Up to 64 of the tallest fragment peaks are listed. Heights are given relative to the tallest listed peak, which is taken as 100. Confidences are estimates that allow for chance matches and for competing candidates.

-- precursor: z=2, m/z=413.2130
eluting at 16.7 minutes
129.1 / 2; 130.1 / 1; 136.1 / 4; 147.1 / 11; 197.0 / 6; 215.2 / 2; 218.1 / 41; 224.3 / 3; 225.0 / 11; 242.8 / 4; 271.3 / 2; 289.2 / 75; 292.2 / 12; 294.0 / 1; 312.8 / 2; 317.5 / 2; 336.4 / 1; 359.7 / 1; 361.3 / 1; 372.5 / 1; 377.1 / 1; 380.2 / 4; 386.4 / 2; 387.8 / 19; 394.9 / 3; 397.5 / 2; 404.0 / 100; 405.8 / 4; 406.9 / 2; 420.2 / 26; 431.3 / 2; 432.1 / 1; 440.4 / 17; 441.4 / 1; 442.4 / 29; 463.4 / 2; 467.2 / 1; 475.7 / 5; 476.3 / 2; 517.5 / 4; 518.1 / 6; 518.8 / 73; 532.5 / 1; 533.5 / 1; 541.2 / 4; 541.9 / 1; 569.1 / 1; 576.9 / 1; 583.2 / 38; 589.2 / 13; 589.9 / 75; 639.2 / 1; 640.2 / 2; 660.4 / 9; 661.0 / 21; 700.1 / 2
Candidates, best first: {"EIYMAAK": 0.98}
Modified residues: none; Formula: C37H60N8O11S; Intensity explained: 48%; Backbone bonds with an ion: 5 of 6; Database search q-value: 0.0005; From protein: Probable transcriptional regulatory protein C8U37_109109 (C8U37_109109, A0A2T5IKK8); Residues: 31-37; Protein's organism: Trichococcus patagoniensis; Measured neutral mass: 824.411 Da; Order not fixed by the main ion series: E1-I2
Marked peaks:
129.1 / 2 [y1-18]; 130.1 / 1 [n/a]; 136.1 / 4 [imm(Y)]; 147.1 / 11 [y1]; 197.0 / 6 [n/a]; 215.2 / 2 [n/a]; 218.1 / 41 [y2]; 224.3 / 3 [n/a]; 225.0 / 11 [b2-18]; 242.8 / 4 [n/a]; 271.3 / 2 [n/a]; 289.2 / 75 [y3]; 292.2 / 12 [y5^2]; 294.0 / 1 [n/a]; 312.8 / 2 [n/a]; 317.5 / 2 [n/a]; 336.4 / 1 [n/a]; 359.7 / 1 [n/a]; 361.3 / 1 [n/a]; 372.5 / 1 [n/a]; 377.1 / 1 [n/a]; 380.2 / 4 [n/a]; 386.4 / 2 [n/a]; 387.8 / 19 [n/a]; 394.9 / 3 [n/a]; 397.5 / 2 [n/a]; 404.0 / 100 [p-18^2]; 405.8 / 4 [n/a]; 406.9 / 2 [n/a]; 420.2 / 26 [y4]; 431.3 / 2 [n/a]; 432.1 / 1 [n/a]; 440.4 / 17 [n/a]; 441.4 / 1 [n/a]; 442.4 / 29 [n/a]; 463.4 / 2 [n/a]; 467.2 / 1 [n/a]; 475.7 / 5 [n/a]; 476.3 / 2 [n/a]; 517.5 / 4 [n/a]; 518.1 / 6 [n/a]; 518.8 / 73 [n/a]; 532.5 / 1 [n/a]; 533.5 / 1 [n/a]; 541.2 / 4 [n/a]; 541.9 / 1 [n/a]; 569.1 / 1 [n/a]; 576.9 / 1 [n/a]; 583.2 / 38 [y5]; 589.2 / 13 [n/a]; 589.9 / 75 [n/a]; 639.2 / 1 [n/a]; 640.2 / 2 [n/a]; 660.4 / 9 [n/a]; 661.0 / 21 [n/a]; 700.1 / 2 [n/a]

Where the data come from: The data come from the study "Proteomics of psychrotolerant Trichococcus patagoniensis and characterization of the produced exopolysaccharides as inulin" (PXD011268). The sample was sourced from Trichococcus patagoniensis. Experimental condition: strain: DSM 18806T; material: cells; treatment: growth at 30 °C; extract: French press lysate, in-gel tryptic digest; fraction: gel slice c. Enzyme used for proteolysis: trypsin. Spectra were acquired by CID fragmentation; the instrument was LTQ Orbitrap. Fragment tolerance: 0.5 m/z.